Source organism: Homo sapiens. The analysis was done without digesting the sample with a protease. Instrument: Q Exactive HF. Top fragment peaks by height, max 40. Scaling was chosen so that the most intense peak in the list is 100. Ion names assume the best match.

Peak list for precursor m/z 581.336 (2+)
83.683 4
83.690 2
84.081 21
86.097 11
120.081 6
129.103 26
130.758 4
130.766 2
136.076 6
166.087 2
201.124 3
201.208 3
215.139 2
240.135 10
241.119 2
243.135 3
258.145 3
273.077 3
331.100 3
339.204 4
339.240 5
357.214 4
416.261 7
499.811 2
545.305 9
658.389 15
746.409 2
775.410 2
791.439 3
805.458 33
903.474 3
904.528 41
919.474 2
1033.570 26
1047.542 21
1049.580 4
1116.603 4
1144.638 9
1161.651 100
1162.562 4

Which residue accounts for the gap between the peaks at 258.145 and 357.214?
The distance between the peaks is 99.069, which fits the residue mass of valine (V), 99.068.

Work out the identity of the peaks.
416.261 [y3 +QRL], 545.305 [y4 +E], 658.389 [y5 +L], 805.458 [y6 +F], 904.528 [y7 +V], 1033.570 [y8 +E], 258.145 [b2 +KE], 357.214 [b3 +V], 746.409 [b6 +FLE], 240.135 [b2-H2O], 241.119 [b2-NH3], 339.204 [b3-H2O], 215.139 [int. LE-CO], 243.135 [int. LE], 84.081 [imm. K-NH3], 86.097 [imm. L/I], 120.081 [imm. F]

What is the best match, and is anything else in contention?
KEVFLEQRL
How sure: 0.99
Other contenders: none close

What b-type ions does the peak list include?
b2, b3 and b6.

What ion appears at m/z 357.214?
Assignment for m/z 357.214: b3, i.e. the first 3 residues (KEV), charge 1+.

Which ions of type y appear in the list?
y3, y4, y5, y6, y7 and y8.

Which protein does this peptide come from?
Ubiquitin carboxyl-terminal hydrolase 20 (USP20, Q9Y2K6), residues 88 to 96.